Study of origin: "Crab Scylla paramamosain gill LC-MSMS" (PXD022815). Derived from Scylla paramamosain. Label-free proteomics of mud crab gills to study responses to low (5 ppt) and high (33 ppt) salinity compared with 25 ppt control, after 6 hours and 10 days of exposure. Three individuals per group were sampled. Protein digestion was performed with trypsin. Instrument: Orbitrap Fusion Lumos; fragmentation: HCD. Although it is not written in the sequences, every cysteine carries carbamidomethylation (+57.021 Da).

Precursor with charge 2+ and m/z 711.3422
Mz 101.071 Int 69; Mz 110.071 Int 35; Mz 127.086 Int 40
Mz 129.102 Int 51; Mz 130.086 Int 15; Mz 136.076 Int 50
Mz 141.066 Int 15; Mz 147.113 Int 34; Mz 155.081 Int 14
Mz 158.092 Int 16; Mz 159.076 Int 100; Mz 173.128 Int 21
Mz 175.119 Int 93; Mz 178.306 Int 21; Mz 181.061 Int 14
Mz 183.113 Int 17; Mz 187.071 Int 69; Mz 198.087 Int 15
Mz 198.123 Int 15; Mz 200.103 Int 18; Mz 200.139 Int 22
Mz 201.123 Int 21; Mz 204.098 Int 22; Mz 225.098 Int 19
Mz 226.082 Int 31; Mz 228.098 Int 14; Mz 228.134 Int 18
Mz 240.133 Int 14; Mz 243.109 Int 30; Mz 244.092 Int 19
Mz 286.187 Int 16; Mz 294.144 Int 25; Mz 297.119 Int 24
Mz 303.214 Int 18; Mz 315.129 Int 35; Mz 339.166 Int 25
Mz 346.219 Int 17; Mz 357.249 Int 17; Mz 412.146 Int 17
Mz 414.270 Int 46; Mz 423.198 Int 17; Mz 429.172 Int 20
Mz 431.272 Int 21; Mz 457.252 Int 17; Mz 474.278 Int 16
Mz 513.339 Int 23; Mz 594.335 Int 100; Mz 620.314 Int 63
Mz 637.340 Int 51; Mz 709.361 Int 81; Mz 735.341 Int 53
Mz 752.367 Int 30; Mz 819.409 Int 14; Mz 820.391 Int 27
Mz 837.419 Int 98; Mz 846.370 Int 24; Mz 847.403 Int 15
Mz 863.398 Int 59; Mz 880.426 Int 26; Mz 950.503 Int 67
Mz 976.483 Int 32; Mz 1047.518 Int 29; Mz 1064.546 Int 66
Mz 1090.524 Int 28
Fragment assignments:
- 175.12: y(1)
- 346.22: y(2)
- 474.28: y(3)
- 637.34: y(4)
- 752.37: y(5)
- 880.43: y(6)
- 187.07: b(2)
- 315.13: b(3)
- 429.17: b(4)
- 158.09: y(1)-NH3
- 457.25: y(3)-NH3
- 620.31: y(4)-NH3
- 735.34: y(5)-NH3
- 863.40: y(6)-NH3
- 976.48: y(7)-NH3
- 1090.52: y(8)-NH3
- 297.12: b(3)-H2O
- 412.15: b(4)-NH3
- 159.08: a(2)
- 101.07: imm(Q)
- 136.08: imm(Y)
Interpretation: DAQNLQDYQK[Carbamyl]R
Confidence: 70%